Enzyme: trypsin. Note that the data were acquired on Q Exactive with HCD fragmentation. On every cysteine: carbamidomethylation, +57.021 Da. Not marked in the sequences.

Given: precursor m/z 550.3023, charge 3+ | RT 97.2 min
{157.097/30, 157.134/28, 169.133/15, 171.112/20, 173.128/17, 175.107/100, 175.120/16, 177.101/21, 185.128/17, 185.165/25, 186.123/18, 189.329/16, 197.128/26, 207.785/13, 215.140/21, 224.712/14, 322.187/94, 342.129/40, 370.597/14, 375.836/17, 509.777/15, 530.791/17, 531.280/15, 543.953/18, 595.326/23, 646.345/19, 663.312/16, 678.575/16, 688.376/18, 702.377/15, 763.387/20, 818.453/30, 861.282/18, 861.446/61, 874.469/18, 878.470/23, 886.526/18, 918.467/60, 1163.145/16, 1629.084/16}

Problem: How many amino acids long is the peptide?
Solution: 16 amino acid residues.

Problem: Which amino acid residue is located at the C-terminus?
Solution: Valine, i.e. V.

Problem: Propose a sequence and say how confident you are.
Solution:
* IAHPDEVVKAETLAGV	99%

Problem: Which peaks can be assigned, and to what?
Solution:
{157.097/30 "y(2)-H2O", 157.134/28 "a(2)", 169.133/15 "none", 171.112/20 "none", 173.128/17 "none", 175.107/100 "y(2)", 175.120/16 "none", 177.101/21 "none", 185.128/17 "b(2)", 185.165/25 "none", 186.123/18 "none", 189.329/16 "none", 197.128/26 "none", 207.785/13 "none", 215.140/21 "none", 224.712/14 "none", 322.187/94 "b(3)", 342.129/40 "PDE internal", 370.597/14 "none", 375.836/17 "none", 509.777/15 "none", 530.791/17 "b(10)++", 531.280/15 "none", 543.953/18 "none", 595.326/23 "none", 646.345/19 "none", 663.312/16 "b(6)", 678.575/16 "none", 688.376/18 "none", 702.377/15 "b(13)++", 763.387/20 "none", 818.453/30 "none", 861.282/18 "none", 861.446/61 "b(8)", 874.469/18 "none", 878.470/23 "none", 886.526/18 "none", 918.467/60 "none", 1163.145/16 "none", 1629.084/16 "none"}

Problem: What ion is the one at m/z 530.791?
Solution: m/z: 530.791 | Ion: b(10)++ | Description: the first 10 residues (IAHPDEVVKA), charge 2+